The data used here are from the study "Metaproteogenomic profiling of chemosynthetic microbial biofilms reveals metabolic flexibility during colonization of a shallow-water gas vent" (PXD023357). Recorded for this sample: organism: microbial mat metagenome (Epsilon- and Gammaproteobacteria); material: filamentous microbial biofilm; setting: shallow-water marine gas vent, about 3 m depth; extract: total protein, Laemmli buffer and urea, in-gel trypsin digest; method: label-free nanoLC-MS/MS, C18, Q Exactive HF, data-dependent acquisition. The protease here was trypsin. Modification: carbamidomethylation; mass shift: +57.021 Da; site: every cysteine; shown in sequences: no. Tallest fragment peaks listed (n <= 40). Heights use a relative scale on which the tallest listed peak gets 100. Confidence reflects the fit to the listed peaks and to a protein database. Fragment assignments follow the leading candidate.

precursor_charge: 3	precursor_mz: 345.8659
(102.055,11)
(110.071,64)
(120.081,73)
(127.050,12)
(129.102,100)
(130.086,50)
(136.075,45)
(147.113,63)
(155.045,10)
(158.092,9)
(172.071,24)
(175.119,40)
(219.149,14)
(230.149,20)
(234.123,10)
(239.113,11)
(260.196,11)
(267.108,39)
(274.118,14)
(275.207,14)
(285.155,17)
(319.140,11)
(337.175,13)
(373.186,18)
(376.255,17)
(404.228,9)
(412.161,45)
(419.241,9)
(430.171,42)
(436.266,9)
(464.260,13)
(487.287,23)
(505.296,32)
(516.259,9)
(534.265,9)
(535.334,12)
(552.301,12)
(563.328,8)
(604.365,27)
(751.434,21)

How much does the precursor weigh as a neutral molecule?
It comes to 1034.576 Da, via (m/z − 1.00728) × 3.

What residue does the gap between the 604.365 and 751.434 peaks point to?
A gap of 147.069 fits phenylalanine (F), residue mass 147.068.

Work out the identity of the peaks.
immonium E 102.055
immonium F 120.081
y1-H2O 129.102
y1-NH3 130.086
y1 147.113
y2 275.207
b3 285.155
internal-GNF 319.140
y3 376.255
y4-H2O 487.287
y4 505.296
y5 604.365
y6 751.434

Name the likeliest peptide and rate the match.
1) IGNFVETKK | 0.99

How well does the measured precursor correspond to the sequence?
Theoretical m/z 345.8660; mass error -0.2 ppm.